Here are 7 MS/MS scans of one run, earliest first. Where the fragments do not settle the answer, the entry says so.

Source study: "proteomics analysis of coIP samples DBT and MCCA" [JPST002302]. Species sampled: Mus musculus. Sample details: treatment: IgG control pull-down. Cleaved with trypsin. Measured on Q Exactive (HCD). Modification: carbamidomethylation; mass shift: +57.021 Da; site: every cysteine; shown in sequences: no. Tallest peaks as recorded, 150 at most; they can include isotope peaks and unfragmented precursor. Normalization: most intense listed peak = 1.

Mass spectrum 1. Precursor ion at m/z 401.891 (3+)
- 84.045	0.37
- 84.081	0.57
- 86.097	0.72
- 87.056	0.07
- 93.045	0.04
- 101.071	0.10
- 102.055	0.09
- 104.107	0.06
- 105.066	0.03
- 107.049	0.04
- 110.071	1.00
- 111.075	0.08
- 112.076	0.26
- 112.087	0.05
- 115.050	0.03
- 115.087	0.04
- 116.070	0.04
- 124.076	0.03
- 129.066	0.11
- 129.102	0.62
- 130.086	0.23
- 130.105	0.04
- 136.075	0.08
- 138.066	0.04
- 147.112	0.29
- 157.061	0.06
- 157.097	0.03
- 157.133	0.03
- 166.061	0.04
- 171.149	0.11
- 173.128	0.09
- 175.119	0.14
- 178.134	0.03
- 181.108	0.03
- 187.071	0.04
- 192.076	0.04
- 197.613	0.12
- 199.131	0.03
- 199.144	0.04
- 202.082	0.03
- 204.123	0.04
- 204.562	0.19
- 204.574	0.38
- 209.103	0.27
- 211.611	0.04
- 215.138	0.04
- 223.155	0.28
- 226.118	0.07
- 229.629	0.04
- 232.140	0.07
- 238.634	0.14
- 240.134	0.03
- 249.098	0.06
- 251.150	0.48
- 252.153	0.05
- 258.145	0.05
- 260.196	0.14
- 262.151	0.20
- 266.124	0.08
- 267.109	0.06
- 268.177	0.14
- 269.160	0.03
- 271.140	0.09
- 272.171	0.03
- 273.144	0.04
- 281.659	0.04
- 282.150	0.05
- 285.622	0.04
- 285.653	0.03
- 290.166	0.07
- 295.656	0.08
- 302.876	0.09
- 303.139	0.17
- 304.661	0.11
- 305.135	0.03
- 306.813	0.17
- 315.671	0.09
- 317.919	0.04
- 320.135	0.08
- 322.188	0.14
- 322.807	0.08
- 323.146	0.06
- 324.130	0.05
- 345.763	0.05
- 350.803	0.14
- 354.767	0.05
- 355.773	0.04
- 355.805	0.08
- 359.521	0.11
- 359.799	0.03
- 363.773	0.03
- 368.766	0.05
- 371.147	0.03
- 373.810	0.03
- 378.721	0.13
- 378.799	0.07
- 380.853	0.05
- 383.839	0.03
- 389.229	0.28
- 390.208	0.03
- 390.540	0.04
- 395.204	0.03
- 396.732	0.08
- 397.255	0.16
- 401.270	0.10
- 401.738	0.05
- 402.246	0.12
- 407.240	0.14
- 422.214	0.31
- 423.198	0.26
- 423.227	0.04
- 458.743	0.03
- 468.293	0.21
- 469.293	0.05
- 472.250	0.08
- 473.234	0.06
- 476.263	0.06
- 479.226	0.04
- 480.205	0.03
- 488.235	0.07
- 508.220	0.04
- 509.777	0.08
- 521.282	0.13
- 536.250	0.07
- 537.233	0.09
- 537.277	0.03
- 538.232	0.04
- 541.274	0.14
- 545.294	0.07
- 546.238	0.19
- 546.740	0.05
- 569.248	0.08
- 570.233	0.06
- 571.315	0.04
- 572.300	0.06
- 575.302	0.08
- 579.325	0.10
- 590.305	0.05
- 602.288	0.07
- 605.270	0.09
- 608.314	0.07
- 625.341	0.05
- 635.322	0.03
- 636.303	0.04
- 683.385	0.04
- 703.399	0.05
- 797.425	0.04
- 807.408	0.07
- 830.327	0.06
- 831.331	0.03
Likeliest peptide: HLK[Formyl]NSQAHLK
Estimated probability: 90%
Matched peaks: 84.045 (immonium Q-NH3), 84.081 (immonium K-NH3), 86.097 (immonium L/I), 87.056 (immonium N), 101.071 (immonium Q), 110.071 (immonium H), 111.075 (immonium H isotope), 129.102 (y(1)-H2O+), 130.086 (y(1)-NH3+), 130.105 (y(1)-H2O+ isotope), 147.112 (y(1)+), 199.131 (y(3)++), 204.123 (b(3)++), 223.155 (a(2)+), 251.150 (b(2)+), 252.153 (b(2)+ isotope), 260.196 (y(2)+), 290.166 (y(5)-NH3++), 295.656 (b(5)-H2O++), 304.661 (b(5)++), 322.188 (int(AHL)), 389.229 (b(3)-H2O+), 395.204 (b(7)-H2O++), 397.255 (y(3)+), 407.240 (b(3)+), 468.293 (y(4)+), 469.293 (y(4)+ isotope), 521.282 (b(4)+), 579.325 (y(5)-NH3+), 590.305 (b(5)-H2O+), 608.314 (b(5)+), 683.385 (y(6)+), 797.425 (y(7)+), 807.408 (b(7)+)

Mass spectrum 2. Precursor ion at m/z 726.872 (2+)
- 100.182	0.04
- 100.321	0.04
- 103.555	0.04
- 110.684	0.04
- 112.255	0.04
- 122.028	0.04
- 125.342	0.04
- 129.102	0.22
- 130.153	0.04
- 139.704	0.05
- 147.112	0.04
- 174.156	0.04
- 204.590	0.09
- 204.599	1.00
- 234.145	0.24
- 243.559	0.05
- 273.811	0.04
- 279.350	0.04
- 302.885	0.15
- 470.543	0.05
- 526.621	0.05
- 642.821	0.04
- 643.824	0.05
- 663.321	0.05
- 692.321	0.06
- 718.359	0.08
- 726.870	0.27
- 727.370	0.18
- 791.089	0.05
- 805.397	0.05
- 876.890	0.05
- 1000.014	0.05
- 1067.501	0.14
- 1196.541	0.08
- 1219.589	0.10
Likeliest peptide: KKEFDISQQN[Deamidated]SK
Estimated probability: 60%
Alternative assignments: KKEFDISQQ[Deamidated]NSK, probability 20%; KKEFDISQ[Deamidated]QNSK, probability 20%
The fragments leave the site open.
Matched peaks under the best match: 129.102 (y(1)-H2O+), 147.112 (y(1)+), 234.145 (y(2)+), 692.321 (y(6)+), 718.359 (precursor-NH3++), 726.870 (precursor++), 727.370 (precursor++ isotope), 805.397 (y(7)+), 1067.501 (y(9)+), 1196.541 (y(10)+), 1219.589 (b(10)+)

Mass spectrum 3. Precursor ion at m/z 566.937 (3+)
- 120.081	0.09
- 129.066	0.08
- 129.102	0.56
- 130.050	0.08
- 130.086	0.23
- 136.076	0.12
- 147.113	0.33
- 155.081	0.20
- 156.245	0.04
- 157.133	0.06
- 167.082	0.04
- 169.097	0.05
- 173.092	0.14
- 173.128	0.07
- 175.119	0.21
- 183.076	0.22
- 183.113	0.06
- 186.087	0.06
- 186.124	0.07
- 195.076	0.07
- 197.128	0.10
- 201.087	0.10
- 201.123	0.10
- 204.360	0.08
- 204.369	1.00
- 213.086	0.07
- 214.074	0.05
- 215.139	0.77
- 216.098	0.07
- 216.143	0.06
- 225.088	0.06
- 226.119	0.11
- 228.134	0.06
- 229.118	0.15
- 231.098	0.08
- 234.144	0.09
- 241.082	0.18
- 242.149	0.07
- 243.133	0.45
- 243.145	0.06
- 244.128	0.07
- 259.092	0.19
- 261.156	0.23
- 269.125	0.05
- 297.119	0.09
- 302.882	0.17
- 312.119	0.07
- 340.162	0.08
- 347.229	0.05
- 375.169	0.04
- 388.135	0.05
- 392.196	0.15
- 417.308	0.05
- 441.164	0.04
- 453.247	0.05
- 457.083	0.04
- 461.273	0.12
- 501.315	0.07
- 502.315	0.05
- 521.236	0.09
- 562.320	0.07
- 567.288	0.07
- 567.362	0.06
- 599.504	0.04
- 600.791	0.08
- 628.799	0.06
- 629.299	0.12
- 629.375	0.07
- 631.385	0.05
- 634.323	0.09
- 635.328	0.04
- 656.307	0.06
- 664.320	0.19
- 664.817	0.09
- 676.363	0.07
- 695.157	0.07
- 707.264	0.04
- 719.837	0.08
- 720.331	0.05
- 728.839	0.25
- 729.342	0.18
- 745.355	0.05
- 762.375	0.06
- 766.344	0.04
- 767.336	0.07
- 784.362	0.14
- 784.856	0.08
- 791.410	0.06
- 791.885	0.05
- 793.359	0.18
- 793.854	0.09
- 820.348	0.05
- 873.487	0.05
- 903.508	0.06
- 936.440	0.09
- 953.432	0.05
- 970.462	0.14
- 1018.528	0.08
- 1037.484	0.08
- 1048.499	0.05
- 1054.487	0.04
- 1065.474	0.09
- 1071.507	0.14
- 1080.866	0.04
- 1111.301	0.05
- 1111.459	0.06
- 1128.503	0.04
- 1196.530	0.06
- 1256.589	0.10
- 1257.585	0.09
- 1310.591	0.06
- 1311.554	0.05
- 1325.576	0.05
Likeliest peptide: no confident match

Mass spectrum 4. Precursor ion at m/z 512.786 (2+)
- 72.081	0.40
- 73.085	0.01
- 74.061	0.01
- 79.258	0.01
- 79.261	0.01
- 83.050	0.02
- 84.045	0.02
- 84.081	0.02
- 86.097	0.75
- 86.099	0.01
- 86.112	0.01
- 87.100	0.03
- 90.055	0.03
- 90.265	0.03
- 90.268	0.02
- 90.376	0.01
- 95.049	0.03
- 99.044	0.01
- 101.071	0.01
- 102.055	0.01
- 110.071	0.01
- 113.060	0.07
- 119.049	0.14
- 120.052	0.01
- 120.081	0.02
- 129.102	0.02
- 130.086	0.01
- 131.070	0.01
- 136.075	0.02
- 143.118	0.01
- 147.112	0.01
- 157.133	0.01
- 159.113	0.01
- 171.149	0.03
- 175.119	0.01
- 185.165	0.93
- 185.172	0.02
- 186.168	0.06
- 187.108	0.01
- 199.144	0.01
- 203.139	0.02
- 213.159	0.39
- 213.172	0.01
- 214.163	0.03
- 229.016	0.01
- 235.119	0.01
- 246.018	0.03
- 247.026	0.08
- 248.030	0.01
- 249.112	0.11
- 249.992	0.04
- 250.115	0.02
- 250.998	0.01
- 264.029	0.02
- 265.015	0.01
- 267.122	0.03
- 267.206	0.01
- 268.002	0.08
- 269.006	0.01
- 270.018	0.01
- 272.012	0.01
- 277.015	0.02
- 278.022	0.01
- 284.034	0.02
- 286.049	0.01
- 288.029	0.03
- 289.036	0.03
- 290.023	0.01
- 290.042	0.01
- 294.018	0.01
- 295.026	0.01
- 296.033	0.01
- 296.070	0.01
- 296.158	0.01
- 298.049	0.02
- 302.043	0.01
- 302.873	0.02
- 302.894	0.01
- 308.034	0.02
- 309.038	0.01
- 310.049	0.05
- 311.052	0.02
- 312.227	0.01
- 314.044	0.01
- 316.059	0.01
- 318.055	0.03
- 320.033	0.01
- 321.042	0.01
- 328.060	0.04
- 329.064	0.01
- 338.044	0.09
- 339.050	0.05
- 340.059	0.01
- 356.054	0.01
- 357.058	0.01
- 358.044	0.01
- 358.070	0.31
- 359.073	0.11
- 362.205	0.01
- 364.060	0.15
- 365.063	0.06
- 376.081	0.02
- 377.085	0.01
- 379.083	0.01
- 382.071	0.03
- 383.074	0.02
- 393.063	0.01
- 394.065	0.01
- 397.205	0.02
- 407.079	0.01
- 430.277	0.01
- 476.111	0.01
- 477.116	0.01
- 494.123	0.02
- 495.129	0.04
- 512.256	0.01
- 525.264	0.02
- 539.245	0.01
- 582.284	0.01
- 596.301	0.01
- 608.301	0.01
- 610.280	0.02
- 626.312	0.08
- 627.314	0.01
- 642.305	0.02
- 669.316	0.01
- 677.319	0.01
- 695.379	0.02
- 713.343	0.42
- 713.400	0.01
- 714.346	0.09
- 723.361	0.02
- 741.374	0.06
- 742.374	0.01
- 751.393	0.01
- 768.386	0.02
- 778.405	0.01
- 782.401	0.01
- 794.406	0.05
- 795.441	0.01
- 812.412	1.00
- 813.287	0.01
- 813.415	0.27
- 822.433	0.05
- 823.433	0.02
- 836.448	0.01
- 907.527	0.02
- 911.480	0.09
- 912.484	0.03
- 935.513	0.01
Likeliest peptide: unidentified

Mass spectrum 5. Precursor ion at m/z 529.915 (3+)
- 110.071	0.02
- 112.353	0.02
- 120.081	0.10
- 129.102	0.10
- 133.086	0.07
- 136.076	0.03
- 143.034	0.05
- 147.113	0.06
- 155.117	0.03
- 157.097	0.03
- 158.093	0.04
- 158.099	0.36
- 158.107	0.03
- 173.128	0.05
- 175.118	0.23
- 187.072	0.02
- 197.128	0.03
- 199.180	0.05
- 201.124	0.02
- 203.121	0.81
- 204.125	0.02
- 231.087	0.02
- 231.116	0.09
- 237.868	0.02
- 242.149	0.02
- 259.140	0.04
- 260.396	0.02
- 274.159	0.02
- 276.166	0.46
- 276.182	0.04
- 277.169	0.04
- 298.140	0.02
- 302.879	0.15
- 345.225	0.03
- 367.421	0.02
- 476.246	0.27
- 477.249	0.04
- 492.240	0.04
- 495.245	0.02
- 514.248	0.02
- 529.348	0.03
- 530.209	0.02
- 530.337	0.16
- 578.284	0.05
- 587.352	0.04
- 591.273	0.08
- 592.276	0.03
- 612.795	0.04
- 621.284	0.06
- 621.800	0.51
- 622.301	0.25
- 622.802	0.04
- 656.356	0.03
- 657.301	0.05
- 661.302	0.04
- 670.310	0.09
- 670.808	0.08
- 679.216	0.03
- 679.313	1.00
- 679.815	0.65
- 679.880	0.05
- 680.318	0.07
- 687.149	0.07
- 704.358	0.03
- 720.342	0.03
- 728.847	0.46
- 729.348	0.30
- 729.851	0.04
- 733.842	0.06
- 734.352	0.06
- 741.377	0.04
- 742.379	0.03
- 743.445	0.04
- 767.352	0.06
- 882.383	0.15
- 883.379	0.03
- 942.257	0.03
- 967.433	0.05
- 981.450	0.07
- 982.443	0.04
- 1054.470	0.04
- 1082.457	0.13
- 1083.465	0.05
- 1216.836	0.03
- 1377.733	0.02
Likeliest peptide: no peptide assigned

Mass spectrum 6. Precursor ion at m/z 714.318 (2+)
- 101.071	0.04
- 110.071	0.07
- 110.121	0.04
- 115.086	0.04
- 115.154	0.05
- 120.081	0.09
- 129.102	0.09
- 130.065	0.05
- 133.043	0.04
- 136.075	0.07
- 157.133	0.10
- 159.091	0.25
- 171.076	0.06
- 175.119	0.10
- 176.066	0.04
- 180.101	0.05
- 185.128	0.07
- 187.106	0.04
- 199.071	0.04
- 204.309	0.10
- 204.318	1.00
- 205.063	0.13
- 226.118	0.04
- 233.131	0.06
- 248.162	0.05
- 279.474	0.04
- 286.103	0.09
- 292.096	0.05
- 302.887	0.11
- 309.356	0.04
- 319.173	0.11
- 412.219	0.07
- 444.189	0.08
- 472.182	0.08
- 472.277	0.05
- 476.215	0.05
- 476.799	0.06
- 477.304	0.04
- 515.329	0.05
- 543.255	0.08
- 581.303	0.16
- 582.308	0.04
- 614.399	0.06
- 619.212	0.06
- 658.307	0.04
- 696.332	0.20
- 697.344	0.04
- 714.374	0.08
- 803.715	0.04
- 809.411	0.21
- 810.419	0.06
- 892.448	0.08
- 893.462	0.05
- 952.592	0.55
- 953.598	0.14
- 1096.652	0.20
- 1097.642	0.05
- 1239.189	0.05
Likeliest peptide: [Delta:H(2)C(2)]-SGDWM[Oxidation]IDYVSGR
Estimated probability: 85%
Alternative assignments: other, probability 15%
Matched peaks: 136.075 (immonium Y), 159.091 (immonium W), 171.076 (b(2)+), 175.119 (y(1)+), 286.103 (b(3)+), 319.173 (y(3)+), 444.189 (a(4)+), 472.182 (b(4)+), 581.303 (y(5)+), 582.308 (y(5)+ isotope), 619.212 (b(5)+), 696.332 (y(6)+), 809.411 (y(7)+), 810.419 (y(7)+ isotope), 892.448 (y(8)-CH4SO+)

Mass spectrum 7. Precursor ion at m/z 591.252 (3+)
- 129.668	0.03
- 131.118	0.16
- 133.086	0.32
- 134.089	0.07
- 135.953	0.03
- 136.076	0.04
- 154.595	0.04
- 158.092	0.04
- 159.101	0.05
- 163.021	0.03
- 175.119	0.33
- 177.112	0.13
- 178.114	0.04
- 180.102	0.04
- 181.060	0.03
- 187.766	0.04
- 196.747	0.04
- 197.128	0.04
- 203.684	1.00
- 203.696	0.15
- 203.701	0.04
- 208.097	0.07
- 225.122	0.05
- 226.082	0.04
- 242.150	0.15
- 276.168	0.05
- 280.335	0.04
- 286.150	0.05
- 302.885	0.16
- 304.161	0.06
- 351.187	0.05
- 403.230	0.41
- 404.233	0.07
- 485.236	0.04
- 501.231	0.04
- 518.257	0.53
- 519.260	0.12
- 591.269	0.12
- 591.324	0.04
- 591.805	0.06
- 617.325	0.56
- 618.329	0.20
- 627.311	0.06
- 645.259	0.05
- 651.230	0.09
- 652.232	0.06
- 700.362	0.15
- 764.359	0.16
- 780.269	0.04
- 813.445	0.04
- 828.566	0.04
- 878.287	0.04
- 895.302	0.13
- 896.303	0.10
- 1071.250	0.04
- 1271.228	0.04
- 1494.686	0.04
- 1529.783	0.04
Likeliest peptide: LQNEIEDLM[Oxidation]VDVER and an iron(III) ion in place of three protons (+52.911 Da), position not fixed by the fragments
Estimated probability: 90%
Matched peaks: 158.092 (y(1)-NH3+), 175.119 (y(1)+), 225.122 (b(2)-NH3+), 242.150 (b(2)+), 286.150 (y(2)-H2O+), 304.161 (y(2)+), 403.230 (y(3)+), 404.233 (y(3)+ isotope), 501.231 (y(4)-NH3+), 518.257 (y(4)+), 519.260 (y(4)+ isotope), 617.325 (y(5)+), 618.329 (y(5)+ isotope), 651.230 (b(5)+), 652.232 (b(5)+ isotope), 700.362 (y(6)-CH4SO+), 764.359 (y(6)+), 780.269 (b(6)+), 813.445 (y(7)-CH4SO+), 895.302 (b(7)+), 896.303 (b(7)+ isotope)